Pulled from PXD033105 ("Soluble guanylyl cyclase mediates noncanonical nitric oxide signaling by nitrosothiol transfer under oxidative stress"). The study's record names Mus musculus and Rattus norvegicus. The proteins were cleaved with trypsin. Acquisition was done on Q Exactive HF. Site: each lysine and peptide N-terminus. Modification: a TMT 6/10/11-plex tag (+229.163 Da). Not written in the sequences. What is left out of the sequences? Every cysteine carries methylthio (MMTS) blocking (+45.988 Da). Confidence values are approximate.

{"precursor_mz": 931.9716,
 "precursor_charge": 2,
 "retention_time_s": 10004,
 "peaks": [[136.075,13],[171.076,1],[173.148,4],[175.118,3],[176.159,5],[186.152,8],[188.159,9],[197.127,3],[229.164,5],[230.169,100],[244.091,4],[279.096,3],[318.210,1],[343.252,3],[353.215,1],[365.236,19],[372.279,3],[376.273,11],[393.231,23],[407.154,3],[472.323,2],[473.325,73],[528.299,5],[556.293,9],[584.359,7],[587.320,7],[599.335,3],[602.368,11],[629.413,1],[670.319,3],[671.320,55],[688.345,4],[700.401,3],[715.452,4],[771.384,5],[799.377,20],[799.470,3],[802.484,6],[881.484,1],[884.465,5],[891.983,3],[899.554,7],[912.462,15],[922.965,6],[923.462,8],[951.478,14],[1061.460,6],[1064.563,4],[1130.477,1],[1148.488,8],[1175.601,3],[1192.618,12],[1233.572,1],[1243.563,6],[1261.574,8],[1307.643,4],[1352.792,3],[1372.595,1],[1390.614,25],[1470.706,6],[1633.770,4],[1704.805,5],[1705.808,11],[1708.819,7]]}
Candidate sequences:
#1 YYDQICSIEPK (99%)
Formula: C78[13C]8H133N15[15N]2O24S2
Error: -3.9 ppm
Matched intensity: 81%
Cleavages seen: 10 of 10
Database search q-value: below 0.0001
Measured neutral mass: 1861.929 Da
Peak labels: 136.075 immonium Y, 230.169 tag ion, 244.091 internal-DQ, 279.096 internal-YD, 365.236 a1, 376.273 y1, 393.231 b1, 407.154 internal-YDQ, 473.325 y2, 528.299 a2, 556.293 b2, 584.359 y3-H2O, 602.368 y3, 671.320 b3, 715.452 y4, 771.384 a4, 799.377 b4, 802.484 y5, 884.465 a5, 912.462 b5, 922.965 precursor-H2O++, 923.462 precursor-NH3++, 951.478 y6, 1061.460 b6, 1064.563 y7, 1130.477 b7-H2O, 1148.488 b7, 1175.601 y8-NH3, 1192.618 y8, 1233.572 a8, 1243.563 b8-H2O, 1261.574 b8, 1307.643 y9, 1372.595 b9-H2O, 1390.614 b9, 1470.706 y10